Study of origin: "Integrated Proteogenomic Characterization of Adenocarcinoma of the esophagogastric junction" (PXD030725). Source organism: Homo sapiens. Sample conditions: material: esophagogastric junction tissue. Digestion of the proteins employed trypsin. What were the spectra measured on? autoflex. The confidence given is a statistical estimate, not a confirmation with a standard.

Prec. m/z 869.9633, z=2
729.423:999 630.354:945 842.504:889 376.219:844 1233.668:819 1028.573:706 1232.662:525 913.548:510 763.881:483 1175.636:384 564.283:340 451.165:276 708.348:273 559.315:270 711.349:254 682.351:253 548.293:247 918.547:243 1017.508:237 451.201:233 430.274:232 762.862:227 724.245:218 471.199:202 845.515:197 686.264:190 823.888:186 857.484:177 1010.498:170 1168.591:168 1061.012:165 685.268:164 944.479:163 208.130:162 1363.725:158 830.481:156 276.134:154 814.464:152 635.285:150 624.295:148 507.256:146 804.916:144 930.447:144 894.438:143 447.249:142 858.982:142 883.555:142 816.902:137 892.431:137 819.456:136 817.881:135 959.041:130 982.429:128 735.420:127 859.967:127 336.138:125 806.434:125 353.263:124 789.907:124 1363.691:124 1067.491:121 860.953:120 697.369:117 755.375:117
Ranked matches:
- LVYMGFDALVAEAALR: very strong, 99%
Molecular formula: C80H127N19O22S; Calculated mass: 1737.9124 Da; Precursor error: -0.2 ppm; Intensity explained: 55%; Bonds covered: 11 of 15; Protein match: NEDD8 ultimate buster 1 (NUB1, Q9Y5A7); Location: 498-513; Observed mass: 1737.912 Da; Residues the ladder does not order: L1-V2, A13-R16
Matched peaks:
729.423:999 [y7] 630.354:945 [y6] 842.504:889 [y8] 376.219:844 [b3] 1233.668:819 [?] 1028.573:706 [y10] 1232.662:525 [y12] 913.548:510 [y9] 763.881:483 [y14(2+)] 1175.636:384 [y11] 564.283:340 [b5] 451.165:276 [internal MGFD] 708.348:273 [?] 559.315:270 [y5] 711.349:254 [b6] 682.351:253 [y13(2+)] 548.293:247 [?] 918.547:243 [?] 1017.508:237 [?] 451.201:233 [internal VYMG] 430.274:232 [y4] 762.862:227 [?] 724.245:218 [?] 471.199:202 [?] 845.515:197 [?] 686.264:190 [?] 823.888:186 [?] 857.484:177 [?] 1010.498:170 [b9] 1168.591:168 [?] 1061.012:165 [?] 685.268:164 [?] 944.479:163 [?] 208.130:162 [?] 1363.725:158 [?] 830.481:156 [?] 276.134:154 [?] 814.464:152 [?] 635.285:150 [?] 624.295:148 [?] 507.256:146 [b4] 804.916:144 [y15-NH3(2+)] 930.447:144 [?] 894.438:143 [?] 447.249:142 [?] 858.982:142 [?] 883.555:142 [?] 816.902:137 [?] 892.431:137 [?] 819.456:136 [?] 817.881:135 [?] 959.041:130 [?] 982.429:128 [?] 735.420:127 [?] 859.967:127 [?] 336.138:125 [internal MGF] 806.434:125 [?] 353.263:124 [?] 789.907:124 [?] 1363.691:124 [y13] 1067.491:121 [?] 860.953:120 [prec-H2O(2+)] 697.369:117 [?] 755.375:117 [y14-NH3(2+)]